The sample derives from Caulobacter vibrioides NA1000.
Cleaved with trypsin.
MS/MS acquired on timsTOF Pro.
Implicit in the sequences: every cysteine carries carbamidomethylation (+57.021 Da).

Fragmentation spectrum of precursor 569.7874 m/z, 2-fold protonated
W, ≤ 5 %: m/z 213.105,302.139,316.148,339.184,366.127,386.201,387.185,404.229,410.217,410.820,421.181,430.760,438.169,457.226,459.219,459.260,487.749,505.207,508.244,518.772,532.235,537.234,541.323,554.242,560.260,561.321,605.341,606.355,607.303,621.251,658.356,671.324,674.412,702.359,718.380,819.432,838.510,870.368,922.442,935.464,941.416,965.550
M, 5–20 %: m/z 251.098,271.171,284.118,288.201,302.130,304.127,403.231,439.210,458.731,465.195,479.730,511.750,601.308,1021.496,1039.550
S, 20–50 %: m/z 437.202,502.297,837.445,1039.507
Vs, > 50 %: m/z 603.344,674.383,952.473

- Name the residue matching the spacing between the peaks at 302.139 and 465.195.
  The separation is 163.056, consistent with tyrosine (Y) at residue mass 163.063.

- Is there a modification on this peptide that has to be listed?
  No reportable modification.

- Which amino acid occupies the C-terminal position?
  Arginine [R].

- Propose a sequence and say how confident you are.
  VSDYATVDLR (very high)

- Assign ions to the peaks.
  271.171  y(2)-17
288.201  y(2)
302.139  b(3)
316.148  int. TVD
366.127  int. SDY
386.201  y(3)-17
387.185  int. ATVD
403.231  y(3)
410.217  y(7)-18^2+
437.202  a(4)
465.195  b(4)
502.297  y(4)
511.750  y(9)-17^2+
603.344  y(5)
674.383  y(6)
819.432  y(7)-18
837.445  y(7)
952.473  y(8)
1021.496  y(9)-18
1039.507  y(9)

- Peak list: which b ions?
  b3 and b4.

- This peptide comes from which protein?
  Vitamin B12 receptor (CCNA_01826, A0A0H3C7I0), residues 597 to 606.

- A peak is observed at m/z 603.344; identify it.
  The identity of the m/z 603.344 peak is y(5): the last 5 residues (TVDLR), charge 1+.

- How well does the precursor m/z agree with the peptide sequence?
  The deviation from the calculated m/z of 569.7906 is -5.6 ppm.